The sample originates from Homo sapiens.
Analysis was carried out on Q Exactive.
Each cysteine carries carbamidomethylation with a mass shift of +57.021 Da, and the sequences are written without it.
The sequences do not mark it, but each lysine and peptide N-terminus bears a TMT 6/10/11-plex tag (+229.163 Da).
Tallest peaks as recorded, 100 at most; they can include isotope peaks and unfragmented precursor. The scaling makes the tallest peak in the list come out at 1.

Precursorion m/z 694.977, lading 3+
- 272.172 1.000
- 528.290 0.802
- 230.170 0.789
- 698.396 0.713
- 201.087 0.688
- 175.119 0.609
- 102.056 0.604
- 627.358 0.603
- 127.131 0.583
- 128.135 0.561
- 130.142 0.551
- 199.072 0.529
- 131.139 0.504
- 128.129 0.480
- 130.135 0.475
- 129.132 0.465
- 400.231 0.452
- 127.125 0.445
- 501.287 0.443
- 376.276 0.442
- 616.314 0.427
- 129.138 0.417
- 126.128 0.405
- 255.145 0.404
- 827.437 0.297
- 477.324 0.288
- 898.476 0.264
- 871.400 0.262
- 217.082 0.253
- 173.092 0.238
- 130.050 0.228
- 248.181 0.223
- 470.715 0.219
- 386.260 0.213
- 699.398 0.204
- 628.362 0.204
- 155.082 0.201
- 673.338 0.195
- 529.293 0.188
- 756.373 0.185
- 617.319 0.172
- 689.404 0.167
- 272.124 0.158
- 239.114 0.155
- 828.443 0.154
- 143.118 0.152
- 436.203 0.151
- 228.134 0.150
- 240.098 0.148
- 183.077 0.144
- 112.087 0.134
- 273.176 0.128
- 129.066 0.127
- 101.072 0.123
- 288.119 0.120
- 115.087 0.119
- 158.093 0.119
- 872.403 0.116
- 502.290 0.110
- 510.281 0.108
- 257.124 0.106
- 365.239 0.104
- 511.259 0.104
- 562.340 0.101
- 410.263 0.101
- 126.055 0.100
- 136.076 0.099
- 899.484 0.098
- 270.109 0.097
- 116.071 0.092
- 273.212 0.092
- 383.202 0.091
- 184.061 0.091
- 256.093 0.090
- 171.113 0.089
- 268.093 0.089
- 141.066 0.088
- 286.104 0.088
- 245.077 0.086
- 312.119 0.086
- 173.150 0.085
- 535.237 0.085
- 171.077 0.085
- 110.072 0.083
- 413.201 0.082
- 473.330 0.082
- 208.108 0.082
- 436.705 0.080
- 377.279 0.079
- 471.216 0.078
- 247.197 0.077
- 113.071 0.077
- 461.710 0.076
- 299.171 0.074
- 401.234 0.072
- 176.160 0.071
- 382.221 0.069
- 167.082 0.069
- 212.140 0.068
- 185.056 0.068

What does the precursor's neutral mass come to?
The expression (m/z − 1.00728) × 3 evaluates to 2081.909 Da.

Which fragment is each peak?
y1 at 175.12, y2 at 272.17, y3 at 400.23, y4 at 528.29, y5 at 627.36, y6 at 698.40, y7 at 827.44, y8 at 898.48, b2 at 386.26, b3 at 501.29, b4 at 616.31, b5 at 673.34, y1-NH3 at 158.09, y2-NH3 at 255.15, y3-H2O at 382.22, y3-NH3 at 383.20, y4-H2O at 510.28, y4-NH3 at 511.26, b6-H3PO4 at 756.37, b7-H3PO4 at 871.40, int AV-CO at 143.12, int AV at 171.11, int EA-CO at 173.09, int EA-H2O at 183.08, int SE-H2O at 199.07, int EA at 201.09, int SE at 217.08, int VQ at 228.13, int QQ at 257.12, int SEA-H2O at 270.11, int AEA at 272.12, int SEA at 288.12, int AVQ at 299.17, imm Q at 101.07, imm E at 102.06, imm R-NH3 at 112.09, intact tag at 230.17, tag reporter at 126.13, tag reporter at 127.13, tag reporter at 127.13, tag reporter at 128.13, tag reporter at 128.14, tag reporter at 129.13, tag reporter at 129.14, tag reporter at 130.14, tag reporter at 130.14, tag reporter at 131.14, y2 13C at 273.18, y3 13C at 401.23, b3 13C at 502.29, y4 13C at 529.29, b4 13C at 617.32, y5 13C at 628.36, y6 13C at 699.40, y7 13C at 828.44, b7-H3PO4 13C at 872.40, y8 13C at 899.48

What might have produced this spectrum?
GVDDGT[Phospho]DSEAEAVQQPR
How sure: 95%
Could also be: none found

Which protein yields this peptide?
Histone-lysine N-methyltransferase 2B (KMT2B, Q9UMN6), residues 2063 to 2079.